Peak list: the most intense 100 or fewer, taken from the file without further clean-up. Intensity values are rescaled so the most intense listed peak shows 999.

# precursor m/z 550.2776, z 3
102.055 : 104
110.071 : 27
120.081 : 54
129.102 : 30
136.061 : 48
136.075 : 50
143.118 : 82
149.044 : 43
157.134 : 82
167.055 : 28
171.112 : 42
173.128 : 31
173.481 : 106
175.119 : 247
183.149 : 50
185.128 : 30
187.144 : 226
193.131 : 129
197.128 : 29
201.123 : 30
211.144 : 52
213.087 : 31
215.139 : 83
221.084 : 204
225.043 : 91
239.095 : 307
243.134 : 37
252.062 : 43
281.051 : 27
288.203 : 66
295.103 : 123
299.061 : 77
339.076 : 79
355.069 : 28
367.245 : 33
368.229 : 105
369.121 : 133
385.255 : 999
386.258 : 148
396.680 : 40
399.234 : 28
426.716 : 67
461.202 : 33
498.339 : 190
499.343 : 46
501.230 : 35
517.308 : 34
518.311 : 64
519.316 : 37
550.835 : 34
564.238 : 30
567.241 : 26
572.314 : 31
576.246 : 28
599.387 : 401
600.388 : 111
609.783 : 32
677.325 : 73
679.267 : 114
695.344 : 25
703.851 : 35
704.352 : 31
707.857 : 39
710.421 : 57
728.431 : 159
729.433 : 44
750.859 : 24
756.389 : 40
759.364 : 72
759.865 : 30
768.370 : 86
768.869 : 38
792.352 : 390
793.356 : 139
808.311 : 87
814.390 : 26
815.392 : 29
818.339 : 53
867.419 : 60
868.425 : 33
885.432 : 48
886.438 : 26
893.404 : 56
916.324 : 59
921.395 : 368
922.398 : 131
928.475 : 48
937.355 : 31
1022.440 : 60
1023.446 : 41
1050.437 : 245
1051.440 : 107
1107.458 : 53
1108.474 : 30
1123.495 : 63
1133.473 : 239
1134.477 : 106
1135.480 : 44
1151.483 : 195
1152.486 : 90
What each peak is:
y1	175.119
y2	288.203
y3	385.255
y3++	193.131
y4	498.339
y5	599.387
y6	728.431
y11++	703.851
y12++	768.370
b2	243.134
b3	399.234
b5	677.325
b6	792.352
b6++	396.680
b7	921.395
b7++	461.202
b8	1050.437
b9	1151.483
b9++	576.246
y3-H2O	367.245
y3-NH3	368.229
y6-H2O	710.421
y12-H2O++	759.364
b9-H2O	1133.473
b9-H2O++	567.241
a2	215.139
a7	893.404
a8	1022.440
a9	1123.495
internal IP-CO	183.149
internal IP	211.144
internal ERYD	564.238
immonium E	102.055
immonium Y	136.075
y3 M+1	386.258
y4 M+1	499.343
y5 M+1	600.388
y11++ M+1	704.352
y6 M+1	729.433
y12-H2O++ M+1	759.865
y12++ M+1	768.869
b6 M+1	793.356
b7 M+1	922.398
a8 M+1	1023.446
b8 M+1	1051.440
b9-H2O M+1	1134.477
b9-H2O M+2	1135.480
b9 M+1	1152.486
Candidates, best first: {"IERYDDEETIPLR": "99%"}
Mods: none
Elemental formula: C71H113N19O26
Precursor error: +0.3 ppm
Cleavages seen: 11 of 12
Protein match: UDP-N-acetylglucosamine 1-carboxyvinyltransferase (murA, T0D764)
Precursor neutral mass: 1647.811 Da
Order taken from the database: Y4-D5

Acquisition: The specimen is from Alicyclobacillus acidoterrestris. Cells ground in liquid nitrogen, lysed in urea buffer, TCA precipitated, trypsin digested, reduced and alkylated; phosphopeptides enriched; LC-MS/MS on Q Exactive HF. Experimental condition: material: cells; medium: AAM medium. Proteolytic enzyme: trypsin. Spectra from Q Exactive HF, fragmentation method HCD.